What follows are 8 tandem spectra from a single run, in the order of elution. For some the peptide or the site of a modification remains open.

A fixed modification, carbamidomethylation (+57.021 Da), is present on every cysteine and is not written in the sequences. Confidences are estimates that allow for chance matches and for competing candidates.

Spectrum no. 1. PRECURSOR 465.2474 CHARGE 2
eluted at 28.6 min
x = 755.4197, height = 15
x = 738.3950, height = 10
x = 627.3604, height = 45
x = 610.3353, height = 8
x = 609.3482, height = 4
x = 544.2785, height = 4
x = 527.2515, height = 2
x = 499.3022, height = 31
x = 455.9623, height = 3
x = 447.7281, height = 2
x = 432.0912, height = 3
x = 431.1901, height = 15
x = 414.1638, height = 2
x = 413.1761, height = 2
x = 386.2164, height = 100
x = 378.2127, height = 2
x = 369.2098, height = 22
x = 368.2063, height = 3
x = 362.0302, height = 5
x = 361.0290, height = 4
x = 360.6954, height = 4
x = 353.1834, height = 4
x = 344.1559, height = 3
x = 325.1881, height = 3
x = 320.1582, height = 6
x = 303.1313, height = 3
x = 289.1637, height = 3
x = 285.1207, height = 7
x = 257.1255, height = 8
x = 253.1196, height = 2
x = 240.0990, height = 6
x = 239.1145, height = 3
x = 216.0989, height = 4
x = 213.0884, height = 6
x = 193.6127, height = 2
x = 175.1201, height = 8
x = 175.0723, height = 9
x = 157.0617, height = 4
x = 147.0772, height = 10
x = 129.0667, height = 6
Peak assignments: y1 +R 175.1201, y2 +N 289.1637, y3 +P 386.2164, y4 +I 499.3022, y5 +Q 627.3604, y6 +Q 755.4197, y6^2 378.2127, b2 +SS 175.0723, b3 +Q 303.1313, b4 +Q 431.1901, b5 +I 544.2785, y3-H2O 368.2063, y5-NH3 610.3353, y6-NH3 738.3950, b2-H2O 157.0617, b3-H2O 285.1207, b4-H2O 413.1761, b4-NH3 414.1638, b5-NH3 527.2515, a2 147.0772, internal-SQ 216.0989, internal-QQ 257.1255, internal-IPN 325.1881, internal-SQQ 344.1559
Candidate: SSQQIPNR [0.99]
Mods: none
Theoretical neutral mass: 928.4726 Da
Precursor mass error: +8.2 ppm
Bond coverage: 6 of 7
Source protein: Probable methyltransferase-like protein 25 (METTL25, Q8N6Q8)
Order not fixed by the main ion series: none

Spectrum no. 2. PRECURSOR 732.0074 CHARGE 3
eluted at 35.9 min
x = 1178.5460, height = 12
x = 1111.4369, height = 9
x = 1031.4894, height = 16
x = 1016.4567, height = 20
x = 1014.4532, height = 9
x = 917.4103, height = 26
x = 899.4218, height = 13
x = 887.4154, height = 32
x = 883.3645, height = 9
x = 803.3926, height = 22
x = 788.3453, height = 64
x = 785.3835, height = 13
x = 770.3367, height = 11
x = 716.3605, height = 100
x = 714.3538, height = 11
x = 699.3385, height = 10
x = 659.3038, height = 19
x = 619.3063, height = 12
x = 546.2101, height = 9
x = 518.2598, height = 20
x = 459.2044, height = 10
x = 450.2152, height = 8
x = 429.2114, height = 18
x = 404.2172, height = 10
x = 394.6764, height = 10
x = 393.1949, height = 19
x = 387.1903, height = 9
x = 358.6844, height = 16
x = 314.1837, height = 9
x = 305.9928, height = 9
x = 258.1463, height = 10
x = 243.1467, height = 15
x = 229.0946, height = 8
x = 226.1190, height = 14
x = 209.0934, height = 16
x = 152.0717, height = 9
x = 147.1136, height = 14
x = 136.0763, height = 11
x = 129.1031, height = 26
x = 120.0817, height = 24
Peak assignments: y1 +K 147.1136, y3 +QE 404.2172, y4 +N 518.2598, y5 +T 619.3063, y6 +P 716.3605, y6^2 358.6844, y7 +S 803.3926, y9 +NN 1031.4894, y10 +F 1178.5460, b2 +KN 243.1467, y1-H2O 129.1031, y2-H2O 258.1463, y3-NH3 387.1903, y6-NH3 699.3385, y7-H2O 785.3835, y7-H2O^2 393.1949, y9-NH3 1014.4532, b2-NH3 226.1190, b8-NH3 899.4218, b8-NH3^2 450.2152, internal-NN 229.0946, internal-NKA 314.1837, internal-NKAD 429.2114, imm F 120.0817
Candidate: KNKADTEEVFNNSPTNQEK isolated at M+1 [0.50]; alternatively KN(+0.98)KADTEEVFNNSPTNQEK [0.40]
Source protein: Probable methyltransferase-like protein 25 (METTL25, Q8N6Q8)

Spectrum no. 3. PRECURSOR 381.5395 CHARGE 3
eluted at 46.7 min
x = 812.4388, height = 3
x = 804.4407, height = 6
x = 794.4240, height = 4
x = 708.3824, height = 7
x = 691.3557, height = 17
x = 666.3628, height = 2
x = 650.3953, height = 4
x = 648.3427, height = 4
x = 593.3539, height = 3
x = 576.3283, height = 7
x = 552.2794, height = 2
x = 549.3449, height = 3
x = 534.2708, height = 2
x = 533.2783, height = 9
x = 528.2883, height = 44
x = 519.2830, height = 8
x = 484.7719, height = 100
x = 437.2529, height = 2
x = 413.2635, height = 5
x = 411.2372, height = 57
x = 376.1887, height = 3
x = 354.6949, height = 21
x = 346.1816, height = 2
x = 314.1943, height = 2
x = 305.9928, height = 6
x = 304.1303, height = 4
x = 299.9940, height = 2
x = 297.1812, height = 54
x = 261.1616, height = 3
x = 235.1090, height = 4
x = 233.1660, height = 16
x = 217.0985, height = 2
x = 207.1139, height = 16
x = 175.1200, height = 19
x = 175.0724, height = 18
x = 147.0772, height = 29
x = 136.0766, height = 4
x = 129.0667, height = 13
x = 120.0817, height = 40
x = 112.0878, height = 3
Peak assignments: y1 +R 175.1200, y4 +YVR 593.3539, y4^2 297.1812, y5 +D 708.3824, y5^2 354.6949, y6^2 +L 411.2372, y7^2 +F 484.7719, y8^2 +S 528.2883, b2 +SS 175.0724, y2-NH3 314.1943, y3-NH3 413.2635, y4-NH3 576.3283, y5-NH3 691.3557, y5-NH3^2 346.1816, y6-NH3 804.4407, y8-H2O^2 519.2830, b3-H2O 304.1303, a2 147.0772, internal-SF-CO 207.1139, internal-SF-H2O 217.0985, internal-FL-CO 233.1660, internal-SF 235.1090, internal-FL 261.1616, internal-FLD 376.1887, internal-DYVR 534.2708, imm R-NH3 112.0878, imm F 120.0817, imm Y 136.0766
Candidate: SSFLDYVRR [0.99]
Mods: none
Theoretical neutral mass: 1141.5880 Da
Precursor mass error: +7.6 ppm
Bond coverage: 6 of 8
Source protein: Probable methyltransferase-like protein 25 (METTL25, Q8N6Q8)
Order not fixed by the main ion series: Y6-R8

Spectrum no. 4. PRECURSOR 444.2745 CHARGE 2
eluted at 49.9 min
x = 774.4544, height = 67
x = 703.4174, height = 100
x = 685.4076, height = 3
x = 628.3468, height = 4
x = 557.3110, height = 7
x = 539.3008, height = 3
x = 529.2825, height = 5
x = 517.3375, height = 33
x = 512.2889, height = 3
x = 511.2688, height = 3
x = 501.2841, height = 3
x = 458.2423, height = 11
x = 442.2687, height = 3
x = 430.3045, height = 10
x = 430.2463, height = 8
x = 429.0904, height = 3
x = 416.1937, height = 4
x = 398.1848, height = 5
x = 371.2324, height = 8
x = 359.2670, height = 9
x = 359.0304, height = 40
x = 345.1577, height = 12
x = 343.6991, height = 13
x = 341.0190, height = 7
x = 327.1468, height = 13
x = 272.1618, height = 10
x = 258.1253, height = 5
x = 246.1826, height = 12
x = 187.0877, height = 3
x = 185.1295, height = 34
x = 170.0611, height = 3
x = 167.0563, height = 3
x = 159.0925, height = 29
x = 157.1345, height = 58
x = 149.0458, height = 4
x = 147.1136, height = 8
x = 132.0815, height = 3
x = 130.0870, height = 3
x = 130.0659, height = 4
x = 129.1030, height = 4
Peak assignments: y1 +K 147.1136, y2 +V 246.1826, y3 +L 359.2670, y4 +A 430.3045, y5 +S 517.3375, y6 +W 703.4174, y7 +A 774.4544, b2 +IA 185.1295, b4 +WS 458.2423, b5 +A 529.2825, y1-H2O 129.1030, y1-NH3 130.0870, y6-H2O 685.4076, y6-NH3^2 343.6991, b5-H2O 511.2688, a2 157.1345, a4 430.2463, a5 501.2841, internal-AW 258.1253, internal-SAL 272.1618, internal-AWS-H2O 327.1468, internal-AWS 345.1577, internal-SALV 371.2324, internal-AWSA 416.1937, imm W 159.0925
Candidate: IAWSALVK [0.99]
Mods: none
Theoretical neutral mass: 886.5276 Da
Precursor mass error: +7.7 ppm
Bond coverage: 7 of 7
Source protein: Probable methyltransferase-like protein 25 (METTL25, Q8N6Q8)
Order not fixed by the main ion series: none

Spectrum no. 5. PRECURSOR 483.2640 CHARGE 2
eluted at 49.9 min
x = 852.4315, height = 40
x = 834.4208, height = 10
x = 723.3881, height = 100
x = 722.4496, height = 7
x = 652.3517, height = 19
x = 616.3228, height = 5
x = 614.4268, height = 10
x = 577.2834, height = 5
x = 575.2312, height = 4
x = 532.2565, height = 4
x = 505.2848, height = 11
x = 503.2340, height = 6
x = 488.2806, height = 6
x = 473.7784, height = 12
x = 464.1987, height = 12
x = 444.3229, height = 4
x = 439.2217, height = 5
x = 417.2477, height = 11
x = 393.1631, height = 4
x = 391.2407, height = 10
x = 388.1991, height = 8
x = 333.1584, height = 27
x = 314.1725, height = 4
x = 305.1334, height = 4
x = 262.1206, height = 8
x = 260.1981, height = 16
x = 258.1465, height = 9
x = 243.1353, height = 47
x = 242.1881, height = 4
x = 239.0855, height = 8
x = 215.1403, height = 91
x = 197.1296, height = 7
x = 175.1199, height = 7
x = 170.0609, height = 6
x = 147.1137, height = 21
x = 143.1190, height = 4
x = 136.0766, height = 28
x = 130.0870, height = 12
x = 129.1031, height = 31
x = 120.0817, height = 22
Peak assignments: y1 +K 147.1137, y2 +L 260.1981, y3 +M 391.2407, y4 +N 505.2848, y5 +F 652.3517, y6 +A 723.3881, y7 +E 852.4315, b2 +LE 243.1353, b3 +A 314.1725, y1-H2O 129.1031, y1-NH3 130.0870, y2-H2O 242.1881, y7-H2O 834.4208, a2 215.1403, internal-FN 262.1206, internal-AFN 333.1584, internal-FNM 393.1631, internal-AFNM 464.1987, imm F 120.0817
Candidate: LEAFNMLK [0.99]
Mods: none
Theoretical neutral mass: 964.5052 Da
Precursor mass error: +8.5 ppm
Bond coverage: 7 of 7
Source protein: Probable methyltransferase-like protein 25 (METTL25, Q8N6Q8)
Order not fixed by the main ion series: none

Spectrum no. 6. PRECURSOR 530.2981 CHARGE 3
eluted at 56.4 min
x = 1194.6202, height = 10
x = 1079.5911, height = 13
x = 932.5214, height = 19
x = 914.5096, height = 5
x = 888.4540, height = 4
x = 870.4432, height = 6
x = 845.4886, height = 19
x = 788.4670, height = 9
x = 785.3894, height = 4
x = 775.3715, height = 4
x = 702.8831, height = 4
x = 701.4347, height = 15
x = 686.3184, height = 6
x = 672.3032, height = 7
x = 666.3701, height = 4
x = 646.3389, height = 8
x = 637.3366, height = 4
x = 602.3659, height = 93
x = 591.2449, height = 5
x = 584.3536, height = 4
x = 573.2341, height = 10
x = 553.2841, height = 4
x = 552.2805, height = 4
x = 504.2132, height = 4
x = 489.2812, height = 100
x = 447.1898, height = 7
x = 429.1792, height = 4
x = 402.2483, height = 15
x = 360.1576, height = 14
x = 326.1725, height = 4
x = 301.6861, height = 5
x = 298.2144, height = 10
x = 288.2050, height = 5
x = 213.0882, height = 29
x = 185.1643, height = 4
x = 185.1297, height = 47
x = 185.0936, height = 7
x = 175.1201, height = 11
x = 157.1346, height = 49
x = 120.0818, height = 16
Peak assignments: y1 +R 175.1201, y2 +I 288.2050, y3 +N 402.2483, y4 +S 489.2812, y5 +I 602.3659, y5^2 301.6861, y6 +V 701.4347, y7 +S 788.4670, y8 +G 845.4886, y9 +S 932.5214, y10 +F 1079.5911, y11 +D 1194.6202, y12^2 +P 646.3389, y13^2 +L 702.8831, b2 +AI 185.1297, b3 +L 298.2144, b9 888.4540, y5-H2O 584.3536, y9-H2O 914.5096, y12-H2O^2 637.3366, b9-H2O 870.4432, a2 157.1346, internal-PD-CO 185.0936, internal-PD 213.0882, internal-LPD 326.1725, internal-PDF 360.1576, internal-PDFS 447.1898, internal-PDFSG 504.2132, internal-PDFSGS 591.2449, imm F 120.0818
Candidate: AILPDFSGSVISNIR [0.99]
Mods: none
Theoretical neutral mass: 1587.8621 Da
Precursor mass error: +6.5 ppm
Bond coverage: 13 of 14
Source protein: Probable methyltransferase-like protein 25 (METTL25, Q8N6Q8)
Order not fixed by the main ion series: A1-I2

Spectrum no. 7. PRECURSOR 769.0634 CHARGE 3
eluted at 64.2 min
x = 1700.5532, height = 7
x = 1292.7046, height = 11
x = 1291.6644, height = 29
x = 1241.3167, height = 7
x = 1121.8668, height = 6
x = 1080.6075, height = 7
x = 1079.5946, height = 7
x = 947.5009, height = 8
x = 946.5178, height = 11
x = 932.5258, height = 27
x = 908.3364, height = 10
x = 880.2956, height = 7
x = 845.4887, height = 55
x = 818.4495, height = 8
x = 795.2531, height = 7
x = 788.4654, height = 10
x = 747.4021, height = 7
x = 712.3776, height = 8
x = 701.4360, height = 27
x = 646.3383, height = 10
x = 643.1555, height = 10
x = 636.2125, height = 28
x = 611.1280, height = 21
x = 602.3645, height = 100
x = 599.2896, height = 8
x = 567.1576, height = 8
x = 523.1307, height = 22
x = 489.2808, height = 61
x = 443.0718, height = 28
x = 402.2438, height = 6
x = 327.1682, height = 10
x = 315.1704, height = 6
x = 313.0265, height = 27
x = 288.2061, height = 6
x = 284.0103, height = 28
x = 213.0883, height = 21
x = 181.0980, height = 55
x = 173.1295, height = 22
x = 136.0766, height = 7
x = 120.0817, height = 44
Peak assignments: y2 +IR 288.2061, y3 +N 402.2438, y4 +S 489.2808, y5 +I 602.3645, y6 +V 701.4360, y7 +S 788.4654, y8 +G 845.4887, y9 +S 932.5258, y10 +F 1079.5946, y12 +PD 1291.6644, y12^2 646.3383, internal-PD 213.0883, internal-ISN 315.1704, imm F 120.0817, y10+i 1080.6075
Candidate: (+43.01)-EKMPTSAILPDFSGSVISNIR [0.90]
Mods: carbamylation on the N-terminus
Theoretical neutral mass: 2304.1784 Da
Precursor mass error: -4.3 ppm
Bond coverage: 10 of 20
Source protein: Probable methyltransferase-like protein 25 (METTL25, Q8N6Q8)
Order not fixed by the main ion series: E1-L9, P10-D11, I20-R21

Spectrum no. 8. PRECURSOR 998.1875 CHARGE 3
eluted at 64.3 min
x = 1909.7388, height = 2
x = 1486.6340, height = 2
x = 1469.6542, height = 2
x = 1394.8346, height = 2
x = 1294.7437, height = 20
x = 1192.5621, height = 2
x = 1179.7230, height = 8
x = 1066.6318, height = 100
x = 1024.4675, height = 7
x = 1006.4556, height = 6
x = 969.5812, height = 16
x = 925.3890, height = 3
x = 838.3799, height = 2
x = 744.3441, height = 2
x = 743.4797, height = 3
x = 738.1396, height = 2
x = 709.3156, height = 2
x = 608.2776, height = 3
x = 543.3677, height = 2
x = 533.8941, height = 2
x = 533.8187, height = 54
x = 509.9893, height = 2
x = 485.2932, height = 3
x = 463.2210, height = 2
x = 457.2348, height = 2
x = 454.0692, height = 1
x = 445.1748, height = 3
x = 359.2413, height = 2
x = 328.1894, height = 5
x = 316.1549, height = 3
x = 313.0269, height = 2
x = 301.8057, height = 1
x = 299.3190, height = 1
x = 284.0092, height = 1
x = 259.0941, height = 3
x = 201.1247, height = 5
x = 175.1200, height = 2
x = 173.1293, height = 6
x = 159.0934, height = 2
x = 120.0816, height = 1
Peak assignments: y1 +R 175.1200, y3 +AL 359.2413, y5 +LA 543.3677, y7 +TV 743.4797, y9 +PE 969.5812, y9^2 485.2932, y10 +P 1066.6318, y10^2 533.8187, y11 +L 1179.7230, y12 +D 1294.7437, b2 +TV 201.1247, b3 +D 316.1549, b4 +F 463.2210, b12 1486.6340, b5-H2O 608.2776, b6-H2O 709.3156, b8-H2O 925.3890, b9-H2O 1024.4675, a2 173.1293, internal-EE 259.0941, internal-LVD 328.1894, internal-WEE 445.1748, internal-ELVD 457.2348, imm F 120.0816, imm W 159.0934
Candidate: TVDFYTESVWEELVDLPPETVLAALR [0.90]
Mods: none
Theoretical neutral mass: 2991.5117 Da
Precursor mass error: +9.7 ppm
Bond coverage: 12 of 25
Source protein: Probable methyltransferase-like protein 25 (METTL25, Q8N6Q8)
Order not fixed by the main ion series: T1-V2, Y5-E12, L13-V14, P18-E19, T20-V21, L22-A23, A24-L25

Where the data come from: In terms of species, the sample is from Homo sapiens. Fragmentation type: HCD.